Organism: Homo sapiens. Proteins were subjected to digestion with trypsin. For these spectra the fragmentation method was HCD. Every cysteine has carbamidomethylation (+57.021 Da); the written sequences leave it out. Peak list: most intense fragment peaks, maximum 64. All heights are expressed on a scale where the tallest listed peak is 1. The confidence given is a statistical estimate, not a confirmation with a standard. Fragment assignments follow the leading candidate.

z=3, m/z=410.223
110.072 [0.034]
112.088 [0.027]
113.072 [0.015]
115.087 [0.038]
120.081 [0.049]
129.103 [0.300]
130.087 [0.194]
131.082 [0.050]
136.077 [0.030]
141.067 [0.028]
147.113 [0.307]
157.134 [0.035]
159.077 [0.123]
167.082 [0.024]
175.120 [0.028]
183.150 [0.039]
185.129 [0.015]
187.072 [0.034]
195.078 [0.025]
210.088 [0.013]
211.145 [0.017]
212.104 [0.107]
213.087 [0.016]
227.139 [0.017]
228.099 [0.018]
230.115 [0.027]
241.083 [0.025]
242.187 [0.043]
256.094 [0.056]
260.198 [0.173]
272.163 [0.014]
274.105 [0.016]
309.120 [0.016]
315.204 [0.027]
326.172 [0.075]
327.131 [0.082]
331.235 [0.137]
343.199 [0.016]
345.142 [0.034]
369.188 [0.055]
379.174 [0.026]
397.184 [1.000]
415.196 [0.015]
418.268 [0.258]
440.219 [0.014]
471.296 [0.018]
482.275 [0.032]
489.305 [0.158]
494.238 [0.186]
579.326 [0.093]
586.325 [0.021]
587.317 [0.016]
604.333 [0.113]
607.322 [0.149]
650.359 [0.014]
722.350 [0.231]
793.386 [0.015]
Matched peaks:
147.113,y_1
260.198,y_2
331.235,y_3
418.268,y_4
489.305,y_5
604.333,y_6
272.163,y_8+++
415.196,b_3
129.103,y_1-H2O
130.087,y_1-NH3
242.187,y_2-H2O
471.296,y_5-H2O
586.325,y_6-H2O
241.083,b_2-H2O
397.184,b_3-H2O
494.238,b_4-H2O
607.322,b_5-H2O
722.350,b_6-H2O
793.386,b_7-H2O
131.082,int(AS-CO)
141.067,int(AS-H2O)
157.134,int(AL-CO)
159.077,int(AS)
183.150,int(PL-CO)
185.129,int(AL)
187.072,int(N[Deamidated]A)
211.145,int(PL)
212.104,int(ASA-H2O)
230.115,int(ASA)
256.094,int(N[Deamidated]AS-H2O)
274.105,int(N[Deamidated]AS)
326.172,int(PLN[Deamidated])
343.199,int(ASAL)
345.142,int(N[Deamidated]ASA)
482.275,int(RPLN[Deamidated])
112.088,immonium R-NH3
Hits:
1) EERPLN[Deamidated]ASALK (firm)
Modifications: deamidation on N6; Share of listed intensity explained: 86%; Cleavages seen: 7 of 10; Source protein: Torsin-1B (TOR1B, O14657); Protein's organism: Homo sapiens; Precursor neutral mass: 1227.647 Da